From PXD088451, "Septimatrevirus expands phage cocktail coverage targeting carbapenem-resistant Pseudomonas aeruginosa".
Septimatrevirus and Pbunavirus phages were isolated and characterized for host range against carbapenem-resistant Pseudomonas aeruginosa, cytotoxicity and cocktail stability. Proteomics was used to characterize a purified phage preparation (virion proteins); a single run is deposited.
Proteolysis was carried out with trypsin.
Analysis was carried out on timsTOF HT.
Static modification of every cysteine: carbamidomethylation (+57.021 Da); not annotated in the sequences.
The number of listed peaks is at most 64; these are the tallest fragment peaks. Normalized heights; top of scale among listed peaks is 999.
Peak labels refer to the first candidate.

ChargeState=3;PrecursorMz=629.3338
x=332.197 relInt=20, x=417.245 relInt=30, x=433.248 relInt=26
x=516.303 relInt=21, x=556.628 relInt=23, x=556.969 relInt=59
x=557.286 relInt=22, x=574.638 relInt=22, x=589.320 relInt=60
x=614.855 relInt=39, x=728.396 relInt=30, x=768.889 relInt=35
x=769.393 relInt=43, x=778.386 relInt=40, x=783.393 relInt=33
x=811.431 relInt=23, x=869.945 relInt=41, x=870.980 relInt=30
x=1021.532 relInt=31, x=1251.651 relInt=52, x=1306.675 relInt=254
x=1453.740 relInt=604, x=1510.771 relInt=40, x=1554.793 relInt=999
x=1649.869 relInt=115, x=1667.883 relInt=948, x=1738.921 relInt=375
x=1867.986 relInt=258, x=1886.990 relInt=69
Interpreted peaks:
  417.245 y3+
  1021.532 y9+
  589.320 y10++
  1306.675 y11+
  1453.740 y12+
  1554.793 y13+
  1667.883 y14+
  556.628 y14+++
  1738.921 y15+
  332.197 b3+
  433.248 b4+
  768.889 y13-H2O++
  769.393 y13-NH3++
  1649.869 y14-H2O+
Sequences that fit:
1) FALTFERPGTYSVELR (confidence 0.99)
Error: +3.3 ppm
Share of listed intensity explained: 82%
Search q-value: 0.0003
Residues the ladder does not order: P8-V13, E14-R16